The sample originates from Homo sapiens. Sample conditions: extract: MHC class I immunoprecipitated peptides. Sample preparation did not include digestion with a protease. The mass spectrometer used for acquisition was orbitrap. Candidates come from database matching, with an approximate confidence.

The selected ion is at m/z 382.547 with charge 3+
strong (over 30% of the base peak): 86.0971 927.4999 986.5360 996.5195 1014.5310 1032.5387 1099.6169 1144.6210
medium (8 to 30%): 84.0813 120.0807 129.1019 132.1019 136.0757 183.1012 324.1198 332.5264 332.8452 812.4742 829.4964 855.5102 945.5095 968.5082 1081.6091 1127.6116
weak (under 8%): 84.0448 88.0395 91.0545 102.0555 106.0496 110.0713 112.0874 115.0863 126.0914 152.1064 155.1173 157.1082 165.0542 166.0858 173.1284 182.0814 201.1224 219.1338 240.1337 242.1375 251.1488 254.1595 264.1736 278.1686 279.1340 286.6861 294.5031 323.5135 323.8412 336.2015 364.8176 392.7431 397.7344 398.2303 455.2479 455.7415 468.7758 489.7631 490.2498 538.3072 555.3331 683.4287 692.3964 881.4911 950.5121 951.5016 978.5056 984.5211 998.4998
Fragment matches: 132.1019: y1 +L | 219.1338: y2 +S | 555.3331: b4 | 278.1686: b4²⁺ | 683.4287: b5 +K | 812.4742: b6 +E | 927.4999: b7 +D | 1014.5310: b8 +S | 201.1224: y2-H2O | 538.3072: b4-NH3 | 397.7344: b6-H2O²⁺ | 398.2303: b6-NH3²⁺ | 455.2479: b7-H2O²⁺ | 455.7415: b7-NH3²⁺ | 996.5195: b8-H2O | 986.5360: a8 | 84.0448: imm(E-H2O) | 84.0813: imm(K-NH3) | 86.0971: imm(L/I) | 88.0395: imm(D) | 102.0555: imm(E) | 112.0874: imm(R-NH3)
ID: RLREKEDSL, 99%
Chemical formula: C47H84N16O17; Protein's organism: Homo sapiens; Order taken from the database: R1-E4